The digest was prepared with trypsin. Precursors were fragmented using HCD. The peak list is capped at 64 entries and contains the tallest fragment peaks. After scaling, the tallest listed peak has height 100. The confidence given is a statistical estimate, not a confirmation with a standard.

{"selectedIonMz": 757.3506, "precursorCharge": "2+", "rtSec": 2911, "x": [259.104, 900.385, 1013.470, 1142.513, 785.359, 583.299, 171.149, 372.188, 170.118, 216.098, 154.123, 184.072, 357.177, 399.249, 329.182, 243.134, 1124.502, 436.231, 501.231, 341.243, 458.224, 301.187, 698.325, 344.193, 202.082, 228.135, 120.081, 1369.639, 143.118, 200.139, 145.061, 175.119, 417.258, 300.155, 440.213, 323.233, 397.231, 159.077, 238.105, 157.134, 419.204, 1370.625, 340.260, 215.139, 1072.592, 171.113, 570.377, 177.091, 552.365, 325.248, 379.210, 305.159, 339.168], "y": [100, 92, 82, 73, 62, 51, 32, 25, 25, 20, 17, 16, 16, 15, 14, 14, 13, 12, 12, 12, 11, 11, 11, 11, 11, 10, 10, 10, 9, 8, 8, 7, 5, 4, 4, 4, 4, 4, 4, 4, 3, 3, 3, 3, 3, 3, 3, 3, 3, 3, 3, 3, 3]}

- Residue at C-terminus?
  Arginine (R).

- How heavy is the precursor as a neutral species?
  (m/z − 1.00728) × 2 = 1512.687 Da.

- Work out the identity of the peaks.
  175.119 = y1 +R, 379.210 = y3 +GF, 436.231 = y4 +G, 583.299 = y5 +F, 698.325 = y6 +D, 785.359 = y7 +S, 900.385 = y8 +D, 1013.470 = y9 +I, 1142.513 = y10 +E, 1369.639 = y13 +GGL, 145.061 = b1 +[+43.0058]-T, 202.082 = b2 +G, 259.104 = b3 +G, 372.188 = b4 +L, 501.231 = b5 +E, 305.159 = y2-NH3, 419.204 = y4-NH3, 1124.502 = y10-H2O, 184.072 = b2-H2O, 344.193 = a4, 143.118 = GL-CO internal, 171.113 = GL internal, 215.139 = LE-CO internal, 228.135 = GGL internal, 243.134 = LE internal, 300.155 = GLE internal, 357.177 = GGLE internal, 120.081 = F immonium

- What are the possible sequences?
  [+43.0058]-TGGLEIDSDFGGFR
Certainty: 90%
Other candidates: -

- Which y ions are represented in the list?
  y1, y3, y4, y5, y6, y7, y8, y9, y10 and y13.

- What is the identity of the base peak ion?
  The identity of the m/z 259.104 peak is b3: the first 3 residues (TGG), charge 1+.